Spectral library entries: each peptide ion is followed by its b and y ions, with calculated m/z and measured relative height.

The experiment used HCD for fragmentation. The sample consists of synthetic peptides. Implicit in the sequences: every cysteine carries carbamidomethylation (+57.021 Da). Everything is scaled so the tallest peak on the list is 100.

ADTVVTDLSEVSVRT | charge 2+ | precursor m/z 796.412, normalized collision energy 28
1) 120.066 0.4 <y1>
2) 187.071 4.6 <b2>
3) 276.167 16.2 <y2>
4) 288.119 44.9 <b3>
5) 375.235 7.1 <y3>
6) 387.187 50.0 <b4>
7) 462.267 35.2 <y4>
8) 486.256 19.6 <b5>
9) 553.788 0.4 <y10(2+)>
10) 561.336 16.3 <y5>
11) 587.304 6.0 <b6>
12) 603.322 0.6 <y11(2+)>
13) 652.856 0.4 <y12(2+)>
14) 690.378 15.3 <y6>
15) 702.330 4.9 <b7>
16) 736.883 0.4 <b14(2+)>
17) 777.410 41.6 <y7>
18) 815.415 5.8 <b8>
19) 890.494 22.7 <y8>
20) 902.447 1.5 <b9>
21) 1005.521 31.6 <y9>
22) 1031.489 1.4 <b10>
23) 1106.569 100.0 <y10>
24) 1130.558 1.4 <b11>
25) 1205.637 63.5 <y11>
26) 1217.590 0.3 <b12>
27) 1304.706 5.0 <y12>
28) 1405.753 1.2 <y13>

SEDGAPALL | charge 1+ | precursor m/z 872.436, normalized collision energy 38
1) 132.102 4.3 <y1>
2) 217.082 43.1 <b2>
3) 245.186 100.0 <y2>
4) 316.223 11.1 <y3>
5) 332.109 17.6 <b3>
6) 389.130 15.8 <b4>
7) 413.276 67.0 <y4>
8) 460.167 11.4 <b5>
9) 557.220 5.8 <b6>
10) 628.257 3.0 <b7>

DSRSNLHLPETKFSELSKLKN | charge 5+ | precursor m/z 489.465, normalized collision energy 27
1) 133.061 98.2 <y1>
2) 197.127 3.7 <y5(3+)>
3) 295.187 6.2 <y5(2+)>
4) 351.729 11.7 <y6(2+)>
5) 355.869 5.5 <y9(3+)>
6) 374.240 9.6 <y3>
7) 398.568 4.6 <y10(3+)>
8) 405.696 61.4 <b7(2+)>
9) 432.250 100.0 <y11(3+)>
10) 459.766 8.0 <y8(2+)>
11) 462.238 39.3 <b8(2+)>
12) 507.615 26.3 <y13(3+)>
13) 510.765 6.7 <b9(2+)>
14) 533.301 46.7 <y9(2+)>
15) 545.310 24.7 <y14(3+)>
16) 560.242 16.7 <b5>
17) 575.286 99.5 <b10(2+)>
18) 581.288 21.2 <b15(3+)>
19) 589.367 13.2 <y5>
20) 590.996 23.8 <y15(3+)>
21) 625.810 18.6 <b11(2+)>
22) 673.326 18.2 <b6>
23) 689.857 8.3 <b12(2+)>
24) 760.920 12.3 <y13(2+)>
25) 810.385 7.3 <b7>
26) 923.469 14.4 <b8>

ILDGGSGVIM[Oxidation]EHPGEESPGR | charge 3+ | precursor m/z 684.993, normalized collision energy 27
1) 175.119 2.7 <y1>
2) 227.175 64.4 <b2>
3) 329.193 6.7 <y3>
4) 342.202 21.3 <b3>
5) 399.224 3.1 <b4>
6) 414.696 4.6 <y8(2+)>
7) 416.225 9.4 <y4>
8) 456.245 1.7 <b5>
9) 483.225 1.4 <y9(2+)>
10) 543.277 1.5 <b6>
11) 545.268 4.4 <y5>
12) 600.299 1.7 <b7>
13) 613.298 1.6 <b12(2+)>
14) 621.264 7.6 <y11(2+)>
15) 674.310 3.3 <y6>
16) 677.806 25.1 <y12(2+)>
17) 699.367 2.0 <b8>
18) 727.341 4.8 <y13(2+)>
19) 731.332 3.6 <y7>
20) 755.851 20.5 <y14(2+)>
21) 799.367 18.6 <y15(2+)>
22) 819.377 2.1 <b16(2+)>
23) 827.878 13.3 <y16(2+)>
24) 828.385 61.4 <y8>
25) 856.389 36.0 <y17(2+)>
26) 913.902 100.0 <y18(2+)>
27) 965.444 6.7 <y9>
28) 970.444 12.6 <y19(2+)>
29) 1094.486 3.0 <y10>
30) 1241.521 3.4 <y11>
31) 1354.606 2.8 <y12>